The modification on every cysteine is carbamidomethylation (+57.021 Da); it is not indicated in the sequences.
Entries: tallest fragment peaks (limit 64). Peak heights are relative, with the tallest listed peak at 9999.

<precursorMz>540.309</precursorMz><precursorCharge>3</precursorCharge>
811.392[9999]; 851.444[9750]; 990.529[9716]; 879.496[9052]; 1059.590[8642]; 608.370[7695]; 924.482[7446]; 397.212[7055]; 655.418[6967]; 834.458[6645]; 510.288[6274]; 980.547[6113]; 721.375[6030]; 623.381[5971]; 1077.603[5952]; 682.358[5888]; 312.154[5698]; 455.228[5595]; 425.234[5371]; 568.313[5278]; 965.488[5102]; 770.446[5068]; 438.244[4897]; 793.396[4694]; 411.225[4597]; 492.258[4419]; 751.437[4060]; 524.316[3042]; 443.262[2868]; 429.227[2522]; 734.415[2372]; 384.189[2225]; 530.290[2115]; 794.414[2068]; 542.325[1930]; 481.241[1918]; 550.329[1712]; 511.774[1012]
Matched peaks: 397.212 = y3 +YSK, 510.288 = y4 +I, 623.381 = y5 +I, 751.437 = y6 +Q, 879.496 = y8 +GA, 980.547 = y9 +T, 1077.603 = y10 +P, 443.262 = b4, 542.325 = b5 +V, 734.415 = y6-NH3, 1059.590 = y10-H2O, 530.290 = y10-H2O(2+), 425.234 = b4-H2O, 524.316 = b5-H2O, 455.228 = internal-PTGAQ, 568.313 = internal-PTGAQI
Shortlist:
1. IDITVPTGAQIIYSK (0.99)
Mods: none
Calculated monoisotopic mass: 1617.8978 Da
Explained intensity: 41%
Bond coverage: 8 of 14
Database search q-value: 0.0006
Neutral mass: 1617.905 Da
Residues whose order the peaks leave open: I1-T4, G8-A9, Y13-K15

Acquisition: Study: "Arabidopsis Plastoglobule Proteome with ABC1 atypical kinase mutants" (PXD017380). Derived from Arabidopsis thaliana. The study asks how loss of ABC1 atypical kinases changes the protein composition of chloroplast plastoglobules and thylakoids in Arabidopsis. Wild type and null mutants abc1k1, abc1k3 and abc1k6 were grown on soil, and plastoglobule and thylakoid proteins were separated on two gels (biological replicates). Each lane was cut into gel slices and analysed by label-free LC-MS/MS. Proteolysis: trypsin. Spectra from Q Exactive.